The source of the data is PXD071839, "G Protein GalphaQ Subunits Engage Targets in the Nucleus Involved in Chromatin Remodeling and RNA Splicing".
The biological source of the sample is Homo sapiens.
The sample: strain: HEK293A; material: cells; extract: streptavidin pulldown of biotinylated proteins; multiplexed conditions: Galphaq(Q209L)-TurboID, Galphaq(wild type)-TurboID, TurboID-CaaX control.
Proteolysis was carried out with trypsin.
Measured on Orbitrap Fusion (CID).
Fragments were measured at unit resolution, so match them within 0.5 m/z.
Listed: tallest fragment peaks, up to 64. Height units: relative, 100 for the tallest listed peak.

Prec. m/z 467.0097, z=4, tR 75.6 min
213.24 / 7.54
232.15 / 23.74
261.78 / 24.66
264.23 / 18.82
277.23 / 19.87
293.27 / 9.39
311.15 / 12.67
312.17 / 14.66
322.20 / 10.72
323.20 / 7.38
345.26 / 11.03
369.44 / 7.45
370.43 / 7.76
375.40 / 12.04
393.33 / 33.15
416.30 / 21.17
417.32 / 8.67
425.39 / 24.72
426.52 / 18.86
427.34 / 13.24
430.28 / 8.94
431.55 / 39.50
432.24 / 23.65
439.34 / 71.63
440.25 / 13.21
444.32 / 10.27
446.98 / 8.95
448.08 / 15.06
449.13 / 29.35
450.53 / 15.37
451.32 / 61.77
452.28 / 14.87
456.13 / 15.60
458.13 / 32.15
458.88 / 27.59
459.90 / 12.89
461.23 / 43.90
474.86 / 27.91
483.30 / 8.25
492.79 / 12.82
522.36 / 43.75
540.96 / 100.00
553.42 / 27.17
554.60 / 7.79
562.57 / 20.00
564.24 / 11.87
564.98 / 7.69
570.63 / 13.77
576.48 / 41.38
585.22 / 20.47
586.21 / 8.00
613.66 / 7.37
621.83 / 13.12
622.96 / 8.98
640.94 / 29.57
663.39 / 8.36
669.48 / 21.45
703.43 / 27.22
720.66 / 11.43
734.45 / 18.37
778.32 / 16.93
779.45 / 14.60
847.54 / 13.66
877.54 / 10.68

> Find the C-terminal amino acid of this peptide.
R, arginine.

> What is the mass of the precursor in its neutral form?
1864.010 Da, where the mass equals 4 times (m/z − 1.00728).

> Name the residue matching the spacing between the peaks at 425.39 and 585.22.
The interval measures 159.83 and matches cysteine (C) with carbamidomethylation, residue mass 160.03.

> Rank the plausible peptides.
(tmtpro)-K(tmtpro)DLDAEC(cam)LHR, 99%

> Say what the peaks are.
m/z 540.96: b4 2+
m/z 576.48: b5 2+
m/z 393.33: y6 2+
m/z 640.94: b6 2+
m/z 425.39: y3
m/z 585.22: y4
m/z 312.17: y2
m/z 483.30: b3 2+
m/z 586.21: y4 13C
m/z 564.98: y9 2+
m/z 213.24: y3 2+
m/z 369.44: b1 2+

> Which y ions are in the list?
y2, y3, y4, y6 and y9.

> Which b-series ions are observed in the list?
b1, b3, b4, b5 and b6.

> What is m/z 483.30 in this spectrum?
m/z 483.30 represents b3 2+, namely the first 3 residues (KDL), charge 2+.